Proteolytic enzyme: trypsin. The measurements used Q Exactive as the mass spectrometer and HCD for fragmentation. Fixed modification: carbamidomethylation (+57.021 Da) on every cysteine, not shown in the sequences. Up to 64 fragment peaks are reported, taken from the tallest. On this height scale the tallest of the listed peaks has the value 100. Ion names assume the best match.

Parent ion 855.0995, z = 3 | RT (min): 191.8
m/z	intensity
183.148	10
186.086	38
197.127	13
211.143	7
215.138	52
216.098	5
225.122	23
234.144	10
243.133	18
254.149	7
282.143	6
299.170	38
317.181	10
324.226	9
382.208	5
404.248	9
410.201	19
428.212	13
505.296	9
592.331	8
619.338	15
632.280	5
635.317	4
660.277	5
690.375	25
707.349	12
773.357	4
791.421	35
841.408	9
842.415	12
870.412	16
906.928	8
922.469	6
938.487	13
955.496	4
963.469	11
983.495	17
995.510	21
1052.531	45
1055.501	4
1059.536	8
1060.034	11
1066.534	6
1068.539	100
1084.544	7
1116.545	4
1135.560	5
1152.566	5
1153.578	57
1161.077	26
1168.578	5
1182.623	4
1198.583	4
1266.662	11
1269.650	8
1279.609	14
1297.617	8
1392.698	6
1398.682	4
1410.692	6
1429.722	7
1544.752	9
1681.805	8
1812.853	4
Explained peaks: y20++ = 1068.539 | y12 = 1153.578 | a2 = 215.138 | y11 = 1052.531 | int(GQ) = 186.086 | int(LGQ) = 299.170 | y8 = 791.421 | y22++ = 1161.077 | y7 = 690.375 | b2-H2O = 225.122 | y10 = 995.510 | b4-H2O = 410.201 | b2 = 243.133 | y6 = 619.338 | b11-H2O = 1279.609 | y9 = 938.487 | b4 = 428.212 | int(PIIMHD) = 707.349 | y18++ = 963.469 | y20-H2O++ isotope = 1060.034 | y13 = 1266.662 | int(PI-CO) = 183.148 | y2 = 234.144 | y15 = 1544.752 | y5 = 505.296 | int(PII) = 324.226 | y4 = 404.248 | y16++ = 841.408 | y17++ = 906.928 | b11 = 1297.617 | y16 = 1681.805 | y20-H2O++ = 1059.536 | y14 = 1429.722 | int(PI) = 211.143 | b12-H2O = 1392.698 | b12 = 1410.692 | b3-H2O = 282.143 | y12-H2O = 1135.560 | y22-NH3++ = 1152.566 | int(NT) = 216.098 | b10-H2O = 1116.545 | y17 = 1812.853
Best candidate: ELGQPIIMHDYITGGFTANTGLSK
Posterior probability: 99%
Mods: none
Molecular formula: C114H179N29O36S
Mass error: -0.8 ppm
Bonds covered: 18 of 23
Measured neutral mass: 2562.277 Da
Order not shown by the fragments: E1-L2, G3-Q4, P5-I6, G21-L22, S23-K24